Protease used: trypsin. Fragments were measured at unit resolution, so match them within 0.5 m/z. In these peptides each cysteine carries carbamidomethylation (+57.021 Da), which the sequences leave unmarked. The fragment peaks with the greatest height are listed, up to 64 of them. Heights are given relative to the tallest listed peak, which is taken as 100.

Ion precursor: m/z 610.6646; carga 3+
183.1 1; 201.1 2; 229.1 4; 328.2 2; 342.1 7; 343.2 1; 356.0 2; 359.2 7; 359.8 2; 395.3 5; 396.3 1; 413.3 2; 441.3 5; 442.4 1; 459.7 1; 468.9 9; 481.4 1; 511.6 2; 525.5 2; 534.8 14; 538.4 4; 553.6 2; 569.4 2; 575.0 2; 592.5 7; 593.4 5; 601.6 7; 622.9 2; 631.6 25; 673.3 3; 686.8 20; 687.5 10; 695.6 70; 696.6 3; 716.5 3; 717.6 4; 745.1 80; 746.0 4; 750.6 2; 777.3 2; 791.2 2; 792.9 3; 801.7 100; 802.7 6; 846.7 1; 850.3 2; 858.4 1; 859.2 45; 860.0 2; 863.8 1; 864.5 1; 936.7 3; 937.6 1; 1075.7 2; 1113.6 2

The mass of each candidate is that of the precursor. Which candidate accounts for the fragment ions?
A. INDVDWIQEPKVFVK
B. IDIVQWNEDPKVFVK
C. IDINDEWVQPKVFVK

Selected: B, IDIVQWNEDPKVFVK. For the b and y ions, the match counts are 9 for A, 16 for B and 10 for C.

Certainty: 99%
Identified fragments:
y6	717.6
y9^2 +NED	538.4
y10^2 +W	631.6
y11^2 +Q	695.6
y12^2 +V	745.1
y13^2 +I	801.7
y13^3	534.8
y14^2 +D	859.2
b3 +IDI	342.1
b4 +V	441.3
b5 +Q	569.4
b9	1113.6
a2	201.1
a4	413.3
y11-H2O^2 or y11-NH3^2	686.8
b4 iso1	442.4